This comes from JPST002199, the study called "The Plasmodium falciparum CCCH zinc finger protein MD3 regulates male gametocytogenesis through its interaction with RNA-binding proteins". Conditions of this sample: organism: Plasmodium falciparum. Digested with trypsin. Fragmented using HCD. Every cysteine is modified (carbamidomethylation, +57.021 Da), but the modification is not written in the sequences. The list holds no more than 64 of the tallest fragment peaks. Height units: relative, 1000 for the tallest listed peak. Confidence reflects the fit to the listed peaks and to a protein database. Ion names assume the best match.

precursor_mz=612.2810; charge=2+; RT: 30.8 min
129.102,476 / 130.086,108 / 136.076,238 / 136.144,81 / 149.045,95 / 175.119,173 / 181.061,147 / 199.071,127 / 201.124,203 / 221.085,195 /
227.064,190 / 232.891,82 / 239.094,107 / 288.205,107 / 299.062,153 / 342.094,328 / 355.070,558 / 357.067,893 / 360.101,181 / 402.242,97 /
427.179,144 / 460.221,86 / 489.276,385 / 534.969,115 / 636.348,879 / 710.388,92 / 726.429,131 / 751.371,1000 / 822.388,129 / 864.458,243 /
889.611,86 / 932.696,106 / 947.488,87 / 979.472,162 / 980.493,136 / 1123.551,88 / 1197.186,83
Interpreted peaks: 175.119 [y1], 227.064 [b2-H2O], 288.205 [y2], 342.094 [b3-H2O], 360.101 [b3], 402.242 [y3], 489.276 [y4], 636.348 [y5], 751.371 [y6], 864.458 [y7], 979.472 [y8]
Possible peptides:
1. EDDLDFSNLR - very high, 99%
PTMs: none; Elemental formula: C51H78N14O21; Monoisotopic mass: 1222.5466 Da; Mass error: +0.7 ppm; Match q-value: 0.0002